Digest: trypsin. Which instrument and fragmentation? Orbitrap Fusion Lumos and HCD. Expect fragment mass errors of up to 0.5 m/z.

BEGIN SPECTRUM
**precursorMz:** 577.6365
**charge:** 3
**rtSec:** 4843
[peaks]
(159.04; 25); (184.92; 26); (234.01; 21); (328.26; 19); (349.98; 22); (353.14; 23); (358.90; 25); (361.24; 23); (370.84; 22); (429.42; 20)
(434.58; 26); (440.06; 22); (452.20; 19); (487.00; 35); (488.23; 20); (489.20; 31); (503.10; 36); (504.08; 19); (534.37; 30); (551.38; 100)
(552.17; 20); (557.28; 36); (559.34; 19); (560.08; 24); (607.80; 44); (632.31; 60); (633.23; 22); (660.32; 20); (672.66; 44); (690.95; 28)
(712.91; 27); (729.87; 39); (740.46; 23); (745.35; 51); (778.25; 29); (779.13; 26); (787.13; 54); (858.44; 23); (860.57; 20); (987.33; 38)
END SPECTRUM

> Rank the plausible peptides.
1) GTNDELNELLESLKR (99%)

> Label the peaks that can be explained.
- 503.10: y4
- 632.31: y5
- 745.35: y6
- 858.44: y7
- 551.38: y9++
- 607.80: y10++
- 672.66: y11++
- 729.87: y12++
- 487.00: y12+++
- 787.13: y13++
- 159.04: b2
- 633.23: y5 isotope